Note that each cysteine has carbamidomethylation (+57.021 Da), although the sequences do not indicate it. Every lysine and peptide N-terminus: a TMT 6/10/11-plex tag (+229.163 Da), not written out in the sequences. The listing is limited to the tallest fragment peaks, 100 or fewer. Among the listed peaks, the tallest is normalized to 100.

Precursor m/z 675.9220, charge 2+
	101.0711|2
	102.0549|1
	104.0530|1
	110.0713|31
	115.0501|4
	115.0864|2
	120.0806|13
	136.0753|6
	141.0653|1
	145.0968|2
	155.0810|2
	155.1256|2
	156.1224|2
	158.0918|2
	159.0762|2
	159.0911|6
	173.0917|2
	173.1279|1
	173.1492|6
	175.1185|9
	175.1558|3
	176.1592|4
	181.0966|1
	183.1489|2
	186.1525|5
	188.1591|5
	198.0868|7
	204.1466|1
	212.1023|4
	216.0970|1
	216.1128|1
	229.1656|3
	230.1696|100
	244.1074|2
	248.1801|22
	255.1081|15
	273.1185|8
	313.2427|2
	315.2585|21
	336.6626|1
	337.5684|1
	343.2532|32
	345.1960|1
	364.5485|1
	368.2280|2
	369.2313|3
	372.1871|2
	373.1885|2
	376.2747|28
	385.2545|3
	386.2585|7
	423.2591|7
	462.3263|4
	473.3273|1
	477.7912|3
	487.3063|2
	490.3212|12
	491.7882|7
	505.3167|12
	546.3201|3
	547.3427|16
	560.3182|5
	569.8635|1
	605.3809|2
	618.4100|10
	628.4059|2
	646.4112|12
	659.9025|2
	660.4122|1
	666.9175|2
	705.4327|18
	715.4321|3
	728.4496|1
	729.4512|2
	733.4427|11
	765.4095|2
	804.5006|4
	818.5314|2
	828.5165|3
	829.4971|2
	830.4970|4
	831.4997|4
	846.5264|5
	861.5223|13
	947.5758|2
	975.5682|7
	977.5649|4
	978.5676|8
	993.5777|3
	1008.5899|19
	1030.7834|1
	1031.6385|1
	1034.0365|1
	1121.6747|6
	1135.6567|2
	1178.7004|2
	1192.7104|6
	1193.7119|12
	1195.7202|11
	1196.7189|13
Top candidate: LFGVSLEK
Certainty: very strong, 99%
Mods: only the fixed ones
Chemical formula: C58[13C]8H109N11[15N]2O16
Theoretical neutral mass: 1349.8324 Da
Cleavages seen: 7 of 7
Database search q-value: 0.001
From protein: Thioredoxin reductase 3 (Txnrd3, Q99MD6)
Position in protein: 510-517
Observed mass: 1349.829 Da
Assignments: cleaved tag = 230.1696, b1 = 343.2532, y1 = 376.2747, a1 = 315.2585, y7 = 1008.5899, y4 = 705.4327, b3 = 547.3427, imm F = 120.0806, y6 = 861.5223, b4 = 646.4112, b2 = 490.3212, y2 = 505.3167, b5 = 733.4427, b7 = 975.5682, b6 = 846.5264, a2 = 462.3263, y5 = 804.5006, b6-H2O = 828.5165, b5-H2O = 715.4321, y2-H2O = 487.3063, a6 = 818.5314, b4-H2O = 628.4059, precursor-H2O^2 = 666.9175, a7 = 947.5758, imm E = 102.0549

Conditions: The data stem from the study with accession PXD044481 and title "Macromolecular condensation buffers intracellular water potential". The sample derives from Mus musculus. Experimental condition: material: primary lung fibroblasts; tmt channels: control, hypoosmotic, hyperosmotic, low temperature, high temperature (duplicates) mixed in one run. The digest was prepared with trypsin. The measurements used Q Exactive as the mass spectrometer and HCD for fragmentation.